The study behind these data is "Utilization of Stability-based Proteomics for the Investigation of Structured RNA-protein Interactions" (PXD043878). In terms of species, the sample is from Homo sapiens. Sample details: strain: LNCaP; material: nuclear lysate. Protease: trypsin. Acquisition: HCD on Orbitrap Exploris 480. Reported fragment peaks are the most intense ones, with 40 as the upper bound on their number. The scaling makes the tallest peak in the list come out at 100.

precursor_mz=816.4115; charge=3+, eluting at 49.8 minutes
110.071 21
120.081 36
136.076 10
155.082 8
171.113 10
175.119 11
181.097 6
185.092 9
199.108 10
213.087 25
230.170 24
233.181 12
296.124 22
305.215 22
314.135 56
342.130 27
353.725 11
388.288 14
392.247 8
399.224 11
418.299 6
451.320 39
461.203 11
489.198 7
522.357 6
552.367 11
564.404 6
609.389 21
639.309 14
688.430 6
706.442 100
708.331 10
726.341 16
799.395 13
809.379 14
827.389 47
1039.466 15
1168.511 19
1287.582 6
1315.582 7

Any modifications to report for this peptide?
Yes. To be listed: a TMTpro tag on the N-terminus and a TMTpro tag on K18.

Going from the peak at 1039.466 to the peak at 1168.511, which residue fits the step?
For a gap of 129.045, the match is glutamate (E), with residue mass 129.043.

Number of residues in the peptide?
18 amino acid residues.

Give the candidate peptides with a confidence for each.
(+304.21)-SCGSSTPDEFPTDIPGTK(+304.21)
Estimated confidence: very strong

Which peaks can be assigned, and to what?
120.08 [imm. F] | 155.08 [PG internal] | 171.11 [TP-CO internal] | 181.10 [TP-H2O internal] | 185.09 [PD-CO internal] | 199.11 [TP internal] | 213.09 [PD internal] | 296.12 [TPD-H2O internal] | 305.22 [whole tag] | 314.14 [TPD internal] | 342.13 [PDE internal] | 353.73 [y4 2+] | 392.25 [b1] | 451.32 [y1] | 461.20 [FPTD internal] | 489.20 [PDEF internal] | 552.37 [y2] | 609.39 [y3] | 639.31 [b4] | 688.43 [y4-H2O] | 706.44 [y4] | 708.33 [b5-H2O] | 726.34 [b5] | 799.40 [a6] | 809.38 [b6-H2O] | 827.39 [b6] | 1039.47 [b8] | 1168.51 [b9] | 1287.58 [a10] | 1315.58 [b10]

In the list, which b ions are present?
b1, b4, b5, b6, b8, b9 and b10.

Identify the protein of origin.
Eukaryotic translation initiation factor 2 subunit 3 (EIF2S3, P41091), residues 104 to 121.

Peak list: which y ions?
y1, y2, y3 and y4.

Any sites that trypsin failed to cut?
Missed sites: 0.